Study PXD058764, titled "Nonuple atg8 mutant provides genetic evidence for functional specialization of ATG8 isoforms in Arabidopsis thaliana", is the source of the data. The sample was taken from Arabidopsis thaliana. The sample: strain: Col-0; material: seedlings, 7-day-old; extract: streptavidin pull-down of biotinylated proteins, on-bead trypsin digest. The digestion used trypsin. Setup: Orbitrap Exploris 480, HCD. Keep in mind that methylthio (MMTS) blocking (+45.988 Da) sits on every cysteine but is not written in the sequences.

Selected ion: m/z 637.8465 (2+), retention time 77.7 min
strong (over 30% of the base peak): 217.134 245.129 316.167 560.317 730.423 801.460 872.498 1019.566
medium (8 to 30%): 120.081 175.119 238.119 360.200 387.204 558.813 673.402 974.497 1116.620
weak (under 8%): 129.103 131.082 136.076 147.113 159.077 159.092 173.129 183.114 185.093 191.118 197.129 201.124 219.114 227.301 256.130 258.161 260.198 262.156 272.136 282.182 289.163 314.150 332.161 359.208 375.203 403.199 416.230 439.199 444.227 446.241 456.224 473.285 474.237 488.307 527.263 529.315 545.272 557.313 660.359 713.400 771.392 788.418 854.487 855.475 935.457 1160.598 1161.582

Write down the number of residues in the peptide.
13 residues long.

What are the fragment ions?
{"120.081": "F immonium", "131.082": "a2", "159.077": "b2", "173.129": "int(LS-CO)", "175.119": "y1", "183.114": "int(LS-H2O)", "185.093": "int(SP)", "191.118": "int(FA-CO)", "201.124": "int(LS)", "217.134": "int(PF-CO)", "219.114": "int(FA)", "238.119": "b3-H2O", "245.129": "int(PF)", "256.130": "b3", "272.136": "y2-NH3", "289.163": "y2", "314.150": "int(SPF-H2O)", "316.167": "int(PFA)", "332.161": "int(SPF)", "360.200": "y3", "375.203": "a4", "387.204": "int(PFAA)", "403.199": "b4", "444.227": "int(PFAAG)", "446.241": "a5", "456.224": "b5-H2O", "473.285": "y4", "474.237": "b5", "527.263": "b6-H2O", "545.272": "b6", "557.313": "int(PFAAGL)", "558.813": "y11++", "560.317": "y5", "673.402": "y6", "713.400": "y7-NH3", "730.423": "y7", "801.460": "y8", "854.487": "y9-H2O", "855.475": "y9-NH3", "872.498": "y9", "1019.566": "y10", "1116.620": "y11"}

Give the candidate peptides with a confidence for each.
ASPFAAGLSLANR - high